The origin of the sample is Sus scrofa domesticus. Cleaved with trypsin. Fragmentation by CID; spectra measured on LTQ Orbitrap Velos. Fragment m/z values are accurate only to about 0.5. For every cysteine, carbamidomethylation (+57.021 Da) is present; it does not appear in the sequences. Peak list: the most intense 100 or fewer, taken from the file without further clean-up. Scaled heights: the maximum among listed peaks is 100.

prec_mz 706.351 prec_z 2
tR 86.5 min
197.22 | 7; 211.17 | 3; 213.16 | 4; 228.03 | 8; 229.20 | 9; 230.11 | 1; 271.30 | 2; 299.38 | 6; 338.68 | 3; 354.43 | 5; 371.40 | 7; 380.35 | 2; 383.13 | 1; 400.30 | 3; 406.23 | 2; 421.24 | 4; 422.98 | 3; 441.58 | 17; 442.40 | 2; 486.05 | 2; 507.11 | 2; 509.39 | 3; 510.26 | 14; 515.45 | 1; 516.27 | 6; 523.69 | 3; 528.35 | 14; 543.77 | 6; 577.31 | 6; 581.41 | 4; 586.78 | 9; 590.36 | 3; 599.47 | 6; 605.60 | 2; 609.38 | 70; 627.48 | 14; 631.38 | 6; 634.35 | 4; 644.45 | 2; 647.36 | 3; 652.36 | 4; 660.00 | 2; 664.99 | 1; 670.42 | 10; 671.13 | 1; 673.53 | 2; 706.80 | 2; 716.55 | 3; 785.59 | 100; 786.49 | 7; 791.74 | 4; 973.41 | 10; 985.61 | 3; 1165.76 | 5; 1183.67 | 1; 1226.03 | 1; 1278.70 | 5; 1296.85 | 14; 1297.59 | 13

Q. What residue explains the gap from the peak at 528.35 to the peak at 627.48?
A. The spacing comes out at 99.13. That corresponds to valine (V), residue mass 99.07.

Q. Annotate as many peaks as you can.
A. y2 +LP = 229.20; y8 = 785.59; b2 +(-17.03)-QV = 211.17; b4 +TE = 441.58; b5 +S = 528.35; b6 +V = 627.48; b13 = 1296.85; y7-H2O = 670.42; b5-H2O = 510.26; b6-H2O = 609.38; b12-H2O = 1165.76; b13-H2O = 1278.70; a6 = 599.47; b4+i = 442.40; y8+i = 786.49

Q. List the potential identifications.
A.
- (-17.03)-QVTESVPDSGTVLP - 0.99

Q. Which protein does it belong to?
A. Protein CutA (CUTA, A0A8D0JKC2), residues 189 to 202.

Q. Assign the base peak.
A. The peak at m/z 785.59 is the ion y8, which here means the last 8 residues (PDSGTVLP), charge 1+.